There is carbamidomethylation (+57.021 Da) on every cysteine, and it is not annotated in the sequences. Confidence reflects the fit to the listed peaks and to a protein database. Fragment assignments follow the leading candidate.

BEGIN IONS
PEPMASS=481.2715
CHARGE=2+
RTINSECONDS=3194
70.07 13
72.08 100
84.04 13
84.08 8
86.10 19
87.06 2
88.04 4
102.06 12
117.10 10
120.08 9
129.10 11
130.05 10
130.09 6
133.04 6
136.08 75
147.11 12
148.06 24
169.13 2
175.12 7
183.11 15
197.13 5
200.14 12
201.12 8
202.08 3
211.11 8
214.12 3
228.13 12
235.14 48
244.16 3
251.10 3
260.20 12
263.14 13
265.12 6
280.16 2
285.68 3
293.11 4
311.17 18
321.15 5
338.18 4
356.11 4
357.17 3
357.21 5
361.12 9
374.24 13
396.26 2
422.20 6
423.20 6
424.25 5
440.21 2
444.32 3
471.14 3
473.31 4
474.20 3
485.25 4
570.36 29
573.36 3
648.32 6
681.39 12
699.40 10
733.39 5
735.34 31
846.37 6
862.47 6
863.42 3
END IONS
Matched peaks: 147.11 = y1, 260.20 = y2, 374.24 = y3, 473.31 = y4, 570.36 = y5, 285.68 = y5++, 699.40 = y6, 862.47 = y7, 263.14 = b2, 129.10 = y1-H2O, 130.09 = y1-NH3, 357.21 = y3-NH3, 681.39 = y6-H2O, 235.14 = a2, 169.13 = internal-PV-CO, 197.13 = internal-PV, 200.14 = internal-NL-CO, 214.12 = internal-VN, 228.13 = internal-NL, 265.12 = internal-YE-CO, 293.11 = internal-YE, 311.17 = internal-PVN, 424.25 = internal-PVNL, 440.21 = internal-EPVN, 70.07 = Imm-P, 72.08 = Imm-V, 84.04 = Imm-E-H2O, 84.08 = Imm-K-NH3, 86.10 = Imm-L/I, 87.06 = Imm-N, 102.06 = Imm-E, 136.08 = Imm-Y
Proposed peptides:
#1 VYEPVNLK | very strong, 99%
Modified residues: none
Chemical formula: C45H72N10O13
Calculated monoisotopic mass: 960.5280 Da
Error: +0.4 ppm
Explained intensity: 69%
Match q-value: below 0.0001
Protein: Alpha/beta hydrolase fold-3 domain-containing protein (MEDL_12315, A0A8S3QRD0)
Residues: 138-145
Precursor neutral mass: 960.528 Da
Order not fixed by the main ion series: none

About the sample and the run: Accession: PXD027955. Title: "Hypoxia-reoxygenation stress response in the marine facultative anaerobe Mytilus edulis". Taxon: Mytilus edulis. Protease: trypsin. Analysis was carried out on Q Exactive.